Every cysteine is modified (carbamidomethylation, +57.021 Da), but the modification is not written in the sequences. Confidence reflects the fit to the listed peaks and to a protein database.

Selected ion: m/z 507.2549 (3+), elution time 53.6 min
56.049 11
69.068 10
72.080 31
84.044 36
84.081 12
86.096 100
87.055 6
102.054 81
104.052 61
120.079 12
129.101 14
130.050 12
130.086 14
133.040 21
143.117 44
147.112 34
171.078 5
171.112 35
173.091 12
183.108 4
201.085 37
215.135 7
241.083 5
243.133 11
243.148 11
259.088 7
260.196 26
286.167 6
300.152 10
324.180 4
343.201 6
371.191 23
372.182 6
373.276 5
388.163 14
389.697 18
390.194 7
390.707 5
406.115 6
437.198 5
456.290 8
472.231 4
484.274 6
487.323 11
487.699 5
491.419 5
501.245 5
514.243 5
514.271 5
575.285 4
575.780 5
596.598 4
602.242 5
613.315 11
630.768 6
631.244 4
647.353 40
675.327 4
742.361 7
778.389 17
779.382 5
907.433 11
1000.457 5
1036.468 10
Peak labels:
72.08 imm. V
84.04 imm. E-H2O
84.08 imm. K-NH3
86.10 imm. L/I
87.06 imm. N
102.05 imm. E
104.05 imm. M
129.10 y(1)-H2O
130.09 y(1)-NH3
143.12 a(2)
147.11 y(1)
171.11 b(2)
173.09 int(AE-CO)
201.09 int(AE)
243.13 int(EI)
260.20 y(2)
300.15 int(VAE)
324.18 y(5)++
371.19 b(4)
373.28 y(3)
388.16 int(CNI)
389.70 y(6)++
484.27 b(5)
487.32 y(4)
501.25 p-H2O+++
575.29 y(9)++
613.32 b(6)
647.35 y(5)
675.33 y(11)++
742.36 b(7)
778.39 y(6)
907.43 y(7)
1036.47 y(8)
Candidate: AVAEIEEMCNILK, 0.99
Modifications: only the fixed ones
Error: +0.4 ppm
Intensity explained: 78%
Bonds covered: 10 of 12
Protein: Glycine amidinotransferase, mitochondrial (GATM, P50440)
Position in protein: 123-135
Taxon: Homo sapiens
Measured neutral mass: 1518.743 Da
Residues the ladder does not order: A1-V2, A3-E4

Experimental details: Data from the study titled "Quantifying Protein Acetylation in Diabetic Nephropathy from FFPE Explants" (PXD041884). Species sampled: Homo sapiens. Experimental condition: material: kidney explant tissue (formalin-fixed paraffin-embedded); clinical group: non-diabetic control. Peptides were produced with trypsin as the protease. MS/MS on 6550 iFunnel Q-TOF LC/MS, fragmentation by CID.